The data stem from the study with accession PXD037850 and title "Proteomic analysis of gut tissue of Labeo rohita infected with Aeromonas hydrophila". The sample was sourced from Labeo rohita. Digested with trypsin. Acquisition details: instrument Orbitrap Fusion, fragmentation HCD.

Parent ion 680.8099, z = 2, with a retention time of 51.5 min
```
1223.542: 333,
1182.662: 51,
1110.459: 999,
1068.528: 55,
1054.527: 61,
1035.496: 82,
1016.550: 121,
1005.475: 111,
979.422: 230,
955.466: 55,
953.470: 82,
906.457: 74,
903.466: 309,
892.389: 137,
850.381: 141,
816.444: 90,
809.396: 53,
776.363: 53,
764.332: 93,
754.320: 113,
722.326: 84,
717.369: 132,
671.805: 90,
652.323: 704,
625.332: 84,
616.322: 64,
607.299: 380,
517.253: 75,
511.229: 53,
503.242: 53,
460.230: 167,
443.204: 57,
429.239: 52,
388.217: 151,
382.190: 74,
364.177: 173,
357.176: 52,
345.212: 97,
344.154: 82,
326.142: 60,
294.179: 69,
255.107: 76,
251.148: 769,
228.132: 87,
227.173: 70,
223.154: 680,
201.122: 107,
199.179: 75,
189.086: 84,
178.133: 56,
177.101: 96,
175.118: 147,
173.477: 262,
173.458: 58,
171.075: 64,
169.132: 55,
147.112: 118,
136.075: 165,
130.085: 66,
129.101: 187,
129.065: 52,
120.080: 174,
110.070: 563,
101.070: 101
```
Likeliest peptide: HLMEQDFPGMR (99%)
Chemical formula: C58H89N17O17S2 | Explained intensity: 53% | Measured neutral mass: 1359.605 Da | Stretches of unproven order: P8-M10
Marked peaks:
175.118 → y1
460.230 → y4
607.299 → y5
722.326 → y6
850.381 → y7
979.422 → y8
1110.459 → y9
1223.542 → y10
251.148 → b2
382.190 → b3
511.229 → b4
754.320 → b6
443.204 → y4-NH3
364.177 → b3-H2O
223.154 → a2
671.805 → prec-H2O 2+
101.070 → immonium Q
110.070 → immonium H
120.080 → immonium F